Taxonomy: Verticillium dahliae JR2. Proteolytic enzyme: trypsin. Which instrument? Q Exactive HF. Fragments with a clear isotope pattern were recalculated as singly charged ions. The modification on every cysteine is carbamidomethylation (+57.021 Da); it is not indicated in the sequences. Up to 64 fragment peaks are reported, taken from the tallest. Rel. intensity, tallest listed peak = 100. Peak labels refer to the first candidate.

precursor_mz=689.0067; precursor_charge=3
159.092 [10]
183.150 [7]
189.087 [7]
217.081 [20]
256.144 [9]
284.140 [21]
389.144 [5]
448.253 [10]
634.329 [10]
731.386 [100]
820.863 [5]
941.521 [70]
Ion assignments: 448.253 [y4], 634.329 [y5], 731.386 [y6], 941.521 [y8], 217.081 [b2], 189.087 [a2], 256.144 [internal-PW-CO], 284.140 [internal-PW], 389.144 [internal-SDW], 159.092 [W immonium]
Candidate: SEVSDWVGTYPLPWVSSR
Conf.: fairly confident, 90%
Mods: none; Formula: C95H137N23O29; Calculated mass: 2063.9953 Da; Precursor error: +1.5 ppm; Explained intensity: 95%; Precursor neutral mass: 2063.998 Da